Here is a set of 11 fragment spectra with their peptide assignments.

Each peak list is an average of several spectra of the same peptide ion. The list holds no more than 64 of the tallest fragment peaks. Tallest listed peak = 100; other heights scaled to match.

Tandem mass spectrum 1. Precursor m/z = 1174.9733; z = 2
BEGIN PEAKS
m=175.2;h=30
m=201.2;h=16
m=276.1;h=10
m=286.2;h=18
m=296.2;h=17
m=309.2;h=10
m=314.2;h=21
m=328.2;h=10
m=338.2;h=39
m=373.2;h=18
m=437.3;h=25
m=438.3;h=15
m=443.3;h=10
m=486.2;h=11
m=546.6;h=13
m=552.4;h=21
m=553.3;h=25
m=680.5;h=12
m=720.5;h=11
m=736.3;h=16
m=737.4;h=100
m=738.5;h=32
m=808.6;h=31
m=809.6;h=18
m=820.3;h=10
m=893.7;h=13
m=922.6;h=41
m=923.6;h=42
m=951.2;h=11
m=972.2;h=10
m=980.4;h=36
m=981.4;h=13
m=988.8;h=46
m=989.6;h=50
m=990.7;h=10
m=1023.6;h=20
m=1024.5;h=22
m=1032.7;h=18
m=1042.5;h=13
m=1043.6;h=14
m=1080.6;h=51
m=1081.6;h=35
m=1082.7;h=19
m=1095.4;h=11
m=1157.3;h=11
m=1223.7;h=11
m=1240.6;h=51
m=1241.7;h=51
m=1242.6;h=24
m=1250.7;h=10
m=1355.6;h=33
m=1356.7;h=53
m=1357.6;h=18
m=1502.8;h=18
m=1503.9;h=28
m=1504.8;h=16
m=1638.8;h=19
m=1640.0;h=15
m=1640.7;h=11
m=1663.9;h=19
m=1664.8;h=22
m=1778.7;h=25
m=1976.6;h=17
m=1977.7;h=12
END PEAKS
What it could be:
1. GDLSPTDC(+57.02)FDC(+57.02)GTN(+0.98)AGQDVYR (confidence 0.95)
Molecular formula: C95H141N27O39S2
Ions assigned:
BEGIN PEAKS
m=175.2;h=30 "y1"
m=201.2;h=16 "?"
m=276.1;h=10 "?"
m=286.2;h=18 "b3"
m=296.2;h=17 "?"
m=309.2;h=10 "?"
m=314.2;h=21 "?"
m=328.2;h=10 "?"
m=338.2;h=39 "y2"
m=373.2;h=18 "b4"
m=437.3;h=25 "y3"
m=438.3;h=15 "?"
m=443.3;h=10 "?"
m=486.2;h=11 "?"
m=546.6;h=13 "?"
m=552.4;h=21 "y4"
m=553.3;h=25 "b6-H2O"
m=680.5;h=12 "y5"
m=720.5;h=11 "y6-NH3"
m=736.3;h=16 "?"
m=737.4;h=100 "y6"
m=738.5;h=32 "y6 isotope"
m=808.6;h=31 "y7"
m=809.6;h=18 "y7 isotope"
m=820.3;h=10 "?"
m=893.7;h=13 "?"
m=922.6;h=41 "?"
m=923.6;h=42 "y8"
m=951.2;h=11 "?"
m=972.2;h=10 "?"
m=980.4;h=36 "?"
m=981.4;h=13 "?"
m=988.8;h=46 "y17++"
m=989.6;h=50 "?"
m=990.7;h=10 "?"
m=1023.6;h=20 "y18-H2O++"
m=1024.5;h=22 "y9"
m=1032.7;h=18 "y18++"
m=1042.5;h=13 "?"
m=1043.6;h=14 "?"
m=1080.6;h=51 "?"
m=1081.6;h=35 "y10"
m=1082.7;h=19 "y10 isotope"
m=1095.4;h=11 "?"
m=1157.3;h=11 "?"
m=1223.7;h=11 "y11-H2O"
m=1240.6;h=51 "a11"
m=1241.7;h=51 "y11"
m=1242.6;h=24 "y11 isotope"
m=1250.7;h=10 "?"
m=1355.6;h=33 "?"
m=1356.7;h=53 "y12"
m=1357.6;h=18 "y12 isotope"
m=1502.8;h=18 "?"
m=1503.9;h=28 "y13"
m=1504.8;h=16 "y13 isotope"
m=1638.8;h=19 "?"
m=1640.0;h=15 "?"
m=1640.7;h=11 "?"
m=1663.9;h=19 "y14"
m=1664.8;h=22 "y14 isotope"
m=1778.7;h=25 "y15"
m=1976.6;h=17 "?"
m=1977.7;h=12 "?"
END PEAKS

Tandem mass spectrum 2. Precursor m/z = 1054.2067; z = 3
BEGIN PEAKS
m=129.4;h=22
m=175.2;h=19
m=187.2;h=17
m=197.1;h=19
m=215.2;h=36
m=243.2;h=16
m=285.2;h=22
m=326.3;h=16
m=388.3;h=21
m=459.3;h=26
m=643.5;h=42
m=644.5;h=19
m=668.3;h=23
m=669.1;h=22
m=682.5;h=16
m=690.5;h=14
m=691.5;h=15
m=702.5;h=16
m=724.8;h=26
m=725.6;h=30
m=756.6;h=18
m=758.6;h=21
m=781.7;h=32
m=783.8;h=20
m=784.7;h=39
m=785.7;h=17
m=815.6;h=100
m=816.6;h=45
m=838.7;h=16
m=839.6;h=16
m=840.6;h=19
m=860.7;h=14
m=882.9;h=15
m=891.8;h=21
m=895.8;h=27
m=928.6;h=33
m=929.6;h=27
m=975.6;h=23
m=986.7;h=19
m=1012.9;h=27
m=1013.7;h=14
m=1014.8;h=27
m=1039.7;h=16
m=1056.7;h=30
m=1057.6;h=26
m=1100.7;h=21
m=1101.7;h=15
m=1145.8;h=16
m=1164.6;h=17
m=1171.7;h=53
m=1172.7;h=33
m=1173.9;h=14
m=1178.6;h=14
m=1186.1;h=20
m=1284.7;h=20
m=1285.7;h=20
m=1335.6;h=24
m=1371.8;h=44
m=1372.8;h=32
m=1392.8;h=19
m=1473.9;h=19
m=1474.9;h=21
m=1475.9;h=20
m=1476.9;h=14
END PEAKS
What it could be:
1. GARPPPGVQDC(+57.02)AELLDISLDQLGDALAAAAR (confidence 0.99)
Molecular formula: C134H222N40O46S
Ions assigned:
BEGIN PEAKS
m=129.4;h=22 "?"
m=175.2;h=19 "y1"
m=187.2;h=17 "?"
m=197.1;h=19 "?"
m=215.2;h=36 "?"
m=243.2;h=16 "?"
m=285.2;h=22 "b3"
m=326.3;h=16 "?"
m=388.3;h=21 "y4"
m=459.3;h=26 "y5"
m=643.5;h=42 "y7"
m=644.5;h=19 "y7 isotope"
m=668.3;h=23 "?"
m=669.1;h=22 "?"
m=682.5;h=16 "?"
m=690.5;h=14 "?"
m=691.5;h=15 "?"
m=702.5;h=16 "?"
m=724.8;h=26 "?"
m=725.6;h=30 "?"
m=756.6;h=18 "?"
m=758.6;h=21 "y8"
m=781.7;h=32 "b15++"
m=783.8;h=20 "?"
m=784.7;h=39 "?"
m=785.7;h=17 "?"
m=815.6;h=100 "y9"
m=816.6;h=45 "y9 isotope"
m=838.7;h=16 "?"
m=839.6;h=16 "?"
m=840.6;h=19 "?"
m=860.7;h=14 "b9"
m=882.9;h=15 "?"
m=891.8;h=21 "?"
m=895.8;h=27 "b17++"
m=928.6;h=33 "y10"
m=929.6;h=27 "?"
m=975.6;h=23 "b10"
m=986.7;h=19 "b19-H2O++"
m=1012.9;h=27 "?"
m=1013.7;h=14 "?"
m=1014.8;h=27 "?"
m=1039.7;h=16 "y11-NH3"
m=1056.7;h=30 "y11"
m=1057.6;h=26 "?"
m=1100.7;h=21 "?"
m=1101.7;h=15 "?"
m=1145.8;h=16 "?"
m=1164.6;h=17 "?"
m=1171.7;h=53 "y12"
m=1172.7;h=33 "y12 isotope"
m=1173.9;h=14 "?"
m=1178.6;h=14 "a12"
m=1186.1;h=20 "?"
m=1284.7;h=20 "y13"
m=1285.7;h=20 "y13 isotope"
m=1335.6;h=24 "b13"
m=1371.8;h=44 "y14"
m=1372.8;h=32 "y14 isotope"
m=1392.8;h=19 "?"
m=1473.9;h=19 "?"
m=1474.9;h=21 "?"
m=1475.9;h=20 "?"
m=1476.9;h=14 "?"
END PEAKS

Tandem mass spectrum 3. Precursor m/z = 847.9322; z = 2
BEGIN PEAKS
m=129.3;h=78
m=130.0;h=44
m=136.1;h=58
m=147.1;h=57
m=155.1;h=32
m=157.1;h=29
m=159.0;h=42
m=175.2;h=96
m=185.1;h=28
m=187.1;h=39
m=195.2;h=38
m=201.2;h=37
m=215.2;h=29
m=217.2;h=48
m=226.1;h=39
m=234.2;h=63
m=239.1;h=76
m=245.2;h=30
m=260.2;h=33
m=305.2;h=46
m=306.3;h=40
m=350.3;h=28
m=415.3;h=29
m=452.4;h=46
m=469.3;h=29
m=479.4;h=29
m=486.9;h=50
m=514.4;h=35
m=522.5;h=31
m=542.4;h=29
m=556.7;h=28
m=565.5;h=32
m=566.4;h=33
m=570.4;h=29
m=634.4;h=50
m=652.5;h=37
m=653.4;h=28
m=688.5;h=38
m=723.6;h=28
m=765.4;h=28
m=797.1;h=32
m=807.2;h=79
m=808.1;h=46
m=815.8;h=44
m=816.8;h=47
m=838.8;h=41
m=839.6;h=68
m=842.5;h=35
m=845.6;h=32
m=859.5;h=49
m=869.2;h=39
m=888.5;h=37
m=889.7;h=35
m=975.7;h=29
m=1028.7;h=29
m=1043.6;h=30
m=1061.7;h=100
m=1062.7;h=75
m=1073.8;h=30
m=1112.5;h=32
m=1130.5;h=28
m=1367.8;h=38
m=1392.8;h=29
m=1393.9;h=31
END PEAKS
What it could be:
1. HTM(+15.99)TFPQLASLFASK (confidence 0.99)
Molecular formula: C77H119N19O22S
Ions assigned:
BEGIN PEAKS
m=129.3;h=78 "?"
m=130.0;h=44 "?"
m=136.1;h=58 "?"
m=147.1;h=57 "y1"
m=155.1;h=32 "?"
m=157.1;h=29 "?"
m=159.0;h=42 "?"
m=175.2;h=96 "?"
m=185.1;h=28 "?"
m=187.1;h=39 "?"
m=195.2;h=38 "?"
m=201.2;h=37 "?"
m=215.2;h=29 "?"
m=217.2;h=48 "?"
m=226.1;h=39 "?"
m=234.2;h=63 "y2"
m=239.1;h=76 "b2"
m=245.2;h=30 "?"
m=260.2;h=33 "?"
m=305.2;h=46 "y3"
m=306.3;h=40 "?"
m=350.3;h=28 "?"
m=415.3;h=29 "?"
m=452.4;h=46 "y4"
m=469.3;h=29 "b4-H2O"
m=479.4;h=29 "?"
m=486.9;h=50 "b8++"
m=514.4;h=35 "?"
m=522.5;h=31 "b9++ or y10-H2O++"
m=542.4;h=29 "?"
m=556.7;h=28 "?"
m=565.5;h=32 "y5"
m=566.4;h=33 "?"
m=570.4;h=29 "?"
m=634.4;h=50 "b5 or y6-H2O"
m=652.5;h=37 "y6"
m=653.4;h=28 "?"
m=688.5;h=38 "?"
m=723.6;h=28 "y7"
m=765.4;h=28 "?"
m=797.1;h=32 "?"
m=807.2;h=79 "?"
m=808.1;h=46 "?"
m=815.8;h=44 "?"
m=816.8;h=47 "?"
m=838.8;h=41 "precursor-H2O++"
m=839.6;h=68 "?"
m=842.5;h=35 "?"
m=845.6;h=32 "?"
m=859.5;h=49 "b7"
m=869.2;h=39 "?"
m=888.5;h=37 "?"
m=889.7;h=35 "?"
m=975.7;h=29 "?"
m=1028.7;h=29 "?"
m=1043.6;h=30 "b9"
m=1061.7;h=100 "y10"
m=1062.7;h=75 "y10 isotope"
m=1073.8;h=30 "?"
m=1112.5;h=32 "?"
m=1130.5;h=28 "b10"
m=1367.8;h=38 "?"
m=1392.8;h=29 "?"
m=1393.9;h=31 "?"
END PEAKS

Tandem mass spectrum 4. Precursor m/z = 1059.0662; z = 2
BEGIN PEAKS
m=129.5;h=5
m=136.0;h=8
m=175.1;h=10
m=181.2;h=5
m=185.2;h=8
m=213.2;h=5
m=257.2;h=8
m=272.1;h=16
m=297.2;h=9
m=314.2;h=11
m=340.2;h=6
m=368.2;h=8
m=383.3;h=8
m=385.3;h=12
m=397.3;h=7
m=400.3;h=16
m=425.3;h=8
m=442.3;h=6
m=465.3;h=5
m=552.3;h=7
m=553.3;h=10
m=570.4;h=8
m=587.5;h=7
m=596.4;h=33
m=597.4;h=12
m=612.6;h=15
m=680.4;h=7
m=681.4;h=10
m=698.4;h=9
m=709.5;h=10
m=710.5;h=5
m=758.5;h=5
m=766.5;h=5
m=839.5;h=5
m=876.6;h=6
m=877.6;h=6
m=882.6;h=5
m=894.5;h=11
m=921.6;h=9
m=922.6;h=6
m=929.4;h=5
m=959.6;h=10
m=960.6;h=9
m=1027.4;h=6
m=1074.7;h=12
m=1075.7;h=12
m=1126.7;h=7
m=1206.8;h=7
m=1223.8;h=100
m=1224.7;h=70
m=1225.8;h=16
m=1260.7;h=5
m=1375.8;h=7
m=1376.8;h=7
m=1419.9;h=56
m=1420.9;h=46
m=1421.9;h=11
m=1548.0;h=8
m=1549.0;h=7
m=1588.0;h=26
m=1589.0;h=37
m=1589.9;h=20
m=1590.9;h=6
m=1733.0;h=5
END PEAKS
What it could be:
1. GAGAQGQQPVPPFQQQILPR (confidence 0.99)
Molecular formula: C94H149N29O27
Ions assigned:
BEGIN PEAKS
m=129.5;h=5 "?"
m=136.0;h=8 "?"
m=175.1;h=10 "y1"
m=181.2;h=5 "?"
m=185.2;h=8 "?"
m=213.2;h=5 "?"
m=257.2;h=8 "b4"
m=272.1;h=16 "y2"
m=297.2;h=9 "?"
m=314.2;h=11 "?"
m=340.2;h=6 "?"
m=368.2;h=8 "b5-NH3"
m=383.3;h=8 "?"
m=385.3;h=12 "b5 or y3"
m=397.3;h=7 "?"
m=400.3;h=16 "?"
m=425.3;h=8 "b6-NH3"
m=442.3;h=6 "b6"
m=465.3;h=5 "?"
m=552.3;h=7 "b7-H2O"
m=553.3;h=10 "b7-NH3"
m=570.4;h=8 "b7"
m=587.5;h=7 "?"
m=596.4;h=33 "?"
m=597.4;h=12 "?"
m=612.6;h=15 "y10++"
m=680.4;h=7 "b8-H2O"
m=681.4;h=10 "b8-NH3"
m=698.4;h=9 "b8"
m=709.5;h=10 "?"
m=710.5;h=5 "?"
m=758.5;h=5 "?"
m=766.5;h=5 "?"
m=839.5;h=5 "?"
m=876.6;h=6 "b10-H2O"
m=877.6;h=6 "?"
m=882.6;h=5 "y7"
m=894.5;h=11 "b10"
m=921.6;h=9 "?"
m=922.6;h=6 "?"
m=929.4;h=5 "?"
m=959.6;h=10 "?"
m=960.6;h=9 "?"
m=1027.4;h=6 "?"
m=1074.7;h=12 "?"
m=1075.7;h=12 "?"
m=1126.7;h=7 "y9"
m=1206.8;h=7 "y10-NH3"
m=1223.8;h=100 "y10"
m=1224.7;h=70 "y10 isotope"
m=1225.8;h=16 "?"
m=1260.7;h=5 "?"
m=1375.8;h=7 "?"
m=1376.8;h=7 "?"
m=1419.9;h=56 "y12"
m=1420.9;h=46 "y12 isotope"
m=1421.9;h=11 "?"
m=1548.0;h=8 "y13"
m=1549.0;h=7 "y13 isotope"
m=1588.0;h=26 "?"
m=1589.0;h=37 "?"
m=1589.9;h=20 "?"
m=1590.9;h=6 "?"
m=1733.0;h=5 "?"
END PEAKS

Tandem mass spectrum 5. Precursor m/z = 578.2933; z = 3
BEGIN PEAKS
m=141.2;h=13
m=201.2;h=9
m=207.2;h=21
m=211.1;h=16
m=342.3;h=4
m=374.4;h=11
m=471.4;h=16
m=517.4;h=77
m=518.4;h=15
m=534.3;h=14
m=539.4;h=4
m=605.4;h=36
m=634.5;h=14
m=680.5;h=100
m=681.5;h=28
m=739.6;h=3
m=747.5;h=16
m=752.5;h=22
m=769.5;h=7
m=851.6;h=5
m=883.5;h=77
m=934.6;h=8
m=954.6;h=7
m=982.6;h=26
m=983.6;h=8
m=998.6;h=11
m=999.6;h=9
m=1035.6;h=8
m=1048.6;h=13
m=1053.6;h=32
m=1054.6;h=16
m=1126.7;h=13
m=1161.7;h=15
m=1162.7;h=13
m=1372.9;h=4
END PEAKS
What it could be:
1. HPGLEAYDVAYATAVR (confidence 0.90)
Molecular formula: C78H117N21O24
Ions assigned:
BEGIN PEAKS
m=141.2;h=13 "?"
m=201.2;h=9 "?"
m=207.2;h=21 "a2"
m=211.1;h=16 "?"
m=342.3;h=4 "?"
m=374.4;h=11 "?"
m=471.4;h=16 "?"
m=517.4;h=77 "y5"
m=518.4;h=15 "y5 isotope"
m=534.3;h=14 "b5"
m=539.4;h=4 "?"
m=605.4;h=36 "b6"
m=634.5;h=14 "?"
m=680.5;h=100 "y6"
m=681.5;h=28 "y6 isotope"
m=739.6;h=3 "?"
m=747.5;h=16 "?"
m=752.5;h=22 "?"
m=769.5;h=7 "?"
m=851.6;h=5 "?"
m=883.5;h=77 "b8"
m=934.6;h=8 "?"
m=954.6;h=7 "?"
m=982.6;h=26 "b9"
m=983.6;h=8 "b9 isotope"
m=998.6;h=11 "?"
m=999.6;h=9 "?"
m=1035.6;h=8 "b10-H2O"
m=1048.6;h=13 "?"
m=1053.6;h=32 "b10"
m=1054.6;h=16 "b10 isotope"
m=1126.7;h=13 "?"
m=1161.7;h=15 "?"
m=1162.7;h=13 "?"
m=1372.9;h=4 "?"
END PEAKS

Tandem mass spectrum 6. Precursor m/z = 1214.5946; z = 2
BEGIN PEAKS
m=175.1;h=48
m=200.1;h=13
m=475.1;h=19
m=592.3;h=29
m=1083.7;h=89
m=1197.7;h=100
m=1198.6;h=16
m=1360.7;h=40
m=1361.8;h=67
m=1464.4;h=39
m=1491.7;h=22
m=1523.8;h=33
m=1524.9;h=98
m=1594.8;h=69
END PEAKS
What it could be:
1. FDTEVELAYYDHGGILPYVAR (confidence 0.90)
Molecular formula: C113H162N26O34
Ions assigned:
BEGIN PEAKS
m=175.1;h=48 "y1"
m=200.1;h=13 "?"
m=475.1;h=19 "b4-H2O"
m=592.3;h=29 "b5"
m=1083.7;h=89 "y19++"
m=1197.7;h=100 "y11"
m=1198.6;h=16 "y11 isotope"
m=1360.7;h=40 "y12"
m=1361.8;h=67 "?"
m=1464.4;h=39 "?"
m=1491.7;h=22 "?"
m=1523.8;h=33 "y13"
m=1524.9;h=98 "?"
m=1594.8;h=69 "y14"
END PEAKS

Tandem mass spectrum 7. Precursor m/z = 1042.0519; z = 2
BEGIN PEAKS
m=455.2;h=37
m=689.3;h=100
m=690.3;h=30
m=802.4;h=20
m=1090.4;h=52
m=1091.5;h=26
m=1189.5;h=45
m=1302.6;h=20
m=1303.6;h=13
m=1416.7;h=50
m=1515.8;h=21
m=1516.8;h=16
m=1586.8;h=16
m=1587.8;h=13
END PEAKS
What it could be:
1. IAALGAAVNLVQC(+57.02)LPTNSDR (confidence 0.90)
Molecular formula: C88H151N27O29S
Ions assigned:
BEGIN PEAKS
m=455.2;h=37 "?"
m=689.3;h=100 "y6"
m=690.3;h=30 "y6 isotope"
m=802.4;h=20 "y7"
m=1090.4;h=52 "y9"
m=1091.5;h=26 "y9 isotope"
m=1189.5;h=45 "y10"
m=1302.6;h=20 "y11"
m=1303.6;h=13 "y11 isotope"
m=1416.7;h=50 "y12"
m=1515.8;h=21 "y13"
m=1516.8;h=16 "y13 isotope"
m=1586.8;h=16 "y14"
m=1587.8;h=13 "y14 isotope"
END PEAKS

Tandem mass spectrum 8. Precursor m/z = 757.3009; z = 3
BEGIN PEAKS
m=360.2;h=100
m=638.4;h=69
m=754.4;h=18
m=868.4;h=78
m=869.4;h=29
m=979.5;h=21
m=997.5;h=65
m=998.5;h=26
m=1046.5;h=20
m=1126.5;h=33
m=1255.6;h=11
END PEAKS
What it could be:
1. FREKGDS(+79.97)DEEEDDYDGKR (confidence 0.90)
Molecular formula: C89H133N26O42P
Ions assigned:
BEGIN PEAKS
m=360.2;h=100 "y3"
m=638.4;h=69 "y5"
m=754.4;h=18 "?"
m=868.4;h=78 "y7"
m=869.4;h=29 "y7 isotope"
m=979.5;h=21 "y8-H2O"
m=997.5;h=65 "y8"
m=998.5;h=26 "y8 isotope"
m=1046.5;h=20 "b9-H3PO4"
m=1126.5;h=33 "y9"
m=1255.6;h=11 "y10"
END PEAKS

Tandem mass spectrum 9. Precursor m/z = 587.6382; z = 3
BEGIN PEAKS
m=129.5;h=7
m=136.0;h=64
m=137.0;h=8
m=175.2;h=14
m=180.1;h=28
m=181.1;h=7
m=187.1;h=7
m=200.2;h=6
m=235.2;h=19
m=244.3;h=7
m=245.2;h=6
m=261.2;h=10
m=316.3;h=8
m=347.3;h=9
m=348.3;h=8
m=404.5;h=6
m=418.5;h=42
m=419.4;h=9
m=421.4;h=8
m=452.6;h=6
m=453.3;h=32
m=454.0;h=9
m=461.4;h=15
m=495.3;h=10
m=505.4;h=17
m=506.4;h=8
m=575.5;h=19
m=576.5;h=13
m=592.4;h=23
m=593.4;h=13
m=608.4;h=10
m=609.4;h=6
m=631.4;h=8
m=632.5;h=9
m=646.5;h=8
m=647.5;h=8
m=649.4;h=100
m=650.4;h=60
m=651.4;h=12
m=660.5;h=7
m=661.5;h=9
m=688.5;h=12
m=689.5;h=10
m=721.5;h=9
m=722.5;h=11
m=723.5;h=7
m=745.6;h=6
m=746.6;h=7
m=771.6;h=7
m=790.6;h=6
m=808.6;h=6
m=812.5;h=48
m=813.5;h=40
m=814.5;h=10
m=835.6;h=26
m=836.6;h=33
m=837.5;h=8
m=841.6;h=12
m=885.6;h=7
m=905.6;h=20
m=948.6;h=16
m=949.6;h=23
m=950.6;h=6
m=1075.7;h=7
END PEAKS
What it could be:
1. IM(+15.99)PHLLN(+0.98)IYGSSATAR (confidence 0.99)
Molecular formula: C77H125N21O24S
Ions assigned:
BEGIN PEAKS
m=129.5;h=7 "?"
m=136.0;h=64 "imm Y"
m=137.0;h=8 "?"
m=175.2;h=14 "y1"
m=180.1;h=28 "?"
m=181.1;h=7 "?"
m=187.1;h=7 "?"
m=200.2;h=6 "?"
m=235.2;h=19 "?"
m=244.3;h=7 "?"
m=245.2;h=6 "?"
m=261.2;h=10 "b2"
m=316.3;h=8 "?"
m=347.3;h=9 "y3"
m=348.3;h=8 "?"
m=404.5;h=6 "?"
m=418.5;h=42 "y4"
m=419.4;h=9 "y4 isotope"
m=421.4;h=8 "?"
m=452.6;h=6 "?"
m=453.3;h=32 "?"
m=454.0;h=9 "?"
m=461.4;h=15 "?"
m=495.3;h=10 "b4"
m=505.4;h=17 "y5"
m=506.4;h=8 "?"
m=575.5;h=19 "y6-NH3"
m=576.5;h=13 "?"
m=592.4;h=23 "y6"
m=593.4;h=13 "?"
m=608.4;h=10 "b5"
m=609.4;h=6 "?"
m=631.4;h=8 "y7-H2O"
m=632.5;h=9 "y7-NH3"
m=646.5;h=8 "?"
m=647.5;h=8 "?"
m=649.4;h=100 "y7"
m=650.4;h=60 "?"
m=651.4;h=12 "?"
m=660.5;h=7 "?"
m=661.5;h=9 "?"
m=688.5;h=12 "?"
m=689.5;h=10 "?"
m=721.5;h=9 "b6"
m=722.5;h=11 "?"
m=723.5;h=7 "?"
m=745.6;h=6 "?"
m=746.6;h=7 "?"
m=771.6;h=7 "?"
m=790.6;h=6 "?"
m=808.6;h=6 "a7"
m=812.5;h=48 "y8"
m=813.5;h=40 "?"
m=814.5;h=10 "?"
m=835.6;h=26 "?"
m=836.6;h=33 "b7"
m=837.5;h=8 "b7 isotope"
m=841.6;h=12 "?"
m=885.6;h=7 "?"
m=905.6;h=20 "?"
m=948.6;h=16 "?"
m=949.6;h=23 "b8"
m=950.6;h=6 "b8 isotope"
m=1075.7;h=7 "?"
END PEAKS

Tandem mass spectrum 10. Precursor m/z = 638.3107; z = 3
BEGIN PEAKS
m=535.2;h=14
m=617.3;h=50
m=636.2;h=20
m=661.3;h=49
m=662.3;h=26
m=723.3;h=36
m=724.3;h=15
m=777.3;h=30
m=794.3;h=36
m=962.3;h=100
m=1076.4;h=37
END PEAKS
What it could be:
1. KM(+15.99)VEIM(+15.99)INQASTC(+57.02)DLK (confidence 0.90)
Molecular formula: C78H137N21O28S3
Ions assigned:
BEGIN PEAKS
m=535.2;h=14 "y4"
m=617.3;h=50 "b5"
m=636.2;h=20 "y5"
m=661.3;h=49 "?"
m=662.3;h=26 "?"
m=723.3;h=36 "y6"
m=724.3;h=15 "y6 isotope"
m=777.3;h=30 "y7-NH3"
m=794.3;h=36 "y7"
m=962.3;h=100 "?"
m=1076.4;h=37 "?"
END PEAKS

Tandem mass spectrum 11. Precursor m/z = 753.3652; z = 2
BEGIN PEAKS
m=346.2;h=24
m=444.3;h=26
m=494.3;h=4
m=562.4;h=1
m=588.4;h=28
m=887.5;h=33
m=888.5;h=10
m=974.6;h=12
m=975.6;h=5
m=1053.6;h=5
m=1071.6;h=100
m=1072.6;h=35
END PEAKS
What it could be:
1. IYSAPSPSDGGGEIR (confidence 0.90)
Molecular formula: C64H100N18O24
Ions assigned:
BEGIN PEAKS
m=346.2;h=24 "b3-H2O"
m=444.3;h=26 "y9++"
m=494.3;h=4 "?"
m=562.4;h=1 "?"
m=588.4;h=28 "y6"
m=887.5;h=33 "y9"
m=888.5;h=10 "y9 isotope"
m=974.6;h=12 "y10"
m=975.6;h=5 "?"
m=1053.6;h=5 "y11-H2O"
m=1071.6;h=100 "y11"
m=1072.6;h=35 "y11 isotope"
END PEAKS

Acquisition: Species sampled: Zea mays. Spectra were acquired by HCD fragmentation. Low-resolution MS/MS; allow 0.5 m/z on fragment masses.